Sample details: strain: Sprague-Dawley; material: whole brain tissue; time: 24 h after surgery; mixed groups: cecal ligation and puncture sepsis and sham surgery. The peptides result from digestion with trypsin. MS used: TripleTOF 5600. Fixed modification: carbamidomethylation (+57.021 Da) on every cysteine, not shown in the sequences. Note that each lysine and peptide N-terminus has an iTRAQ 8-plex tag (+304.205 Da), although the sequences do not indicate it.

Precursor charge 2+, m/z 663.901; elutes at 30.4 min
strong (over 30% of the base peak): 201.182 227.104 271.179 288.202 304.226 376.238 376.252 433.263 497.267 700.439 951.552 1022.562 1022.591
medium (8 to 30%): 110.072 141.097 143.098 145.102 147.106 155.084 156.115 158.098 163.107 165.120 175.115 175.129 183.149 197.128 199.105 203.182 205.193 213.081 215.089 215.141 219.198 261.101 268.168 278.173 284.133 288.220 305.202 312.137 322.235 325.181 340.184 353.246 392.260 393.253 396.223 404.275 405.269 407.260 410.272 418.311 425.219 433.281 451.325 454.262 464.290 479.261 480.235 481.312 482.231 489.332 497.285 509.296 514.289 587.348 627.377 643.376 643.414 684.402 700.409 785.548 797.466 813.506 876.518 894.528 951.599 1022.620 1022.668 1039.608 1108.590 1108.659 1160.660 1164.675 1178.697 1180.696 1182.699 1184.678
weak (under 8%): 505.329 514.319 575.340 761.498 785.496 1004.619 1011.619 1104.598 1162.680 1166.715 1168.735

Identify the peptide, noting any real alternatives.
AGPLGLPEIR
ID confidence: high, 99%

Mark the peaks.
175.115 (y1) | 288.202 (y2) | 514.289 (y4) | 627.377 (y5) | 684.402 (y6) | 894.528 (y8) | 951.552 (y9) | 376.252 (b1) | 433.263 (b2) | 643.414 (b4) | 700.439 (b5) | 813.506 (b6) | 1039.608 (b8) | 271.179 (y2-NH3) | 497.267 (y4-NH3) | 876.518 (y8-H2O) | 405.269 (a2) | 340.184 (int. LPE)

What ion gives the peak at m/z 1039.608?
The ion b8 gives the peak at m/z 1039.608; it corresponds to the first 8 residues (AGPLGLPE), charge 1+.

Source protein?
Phosphatase and actin regulator 1 (Phactr1, P62024), residues 354 to 363.

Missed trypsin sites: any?
No.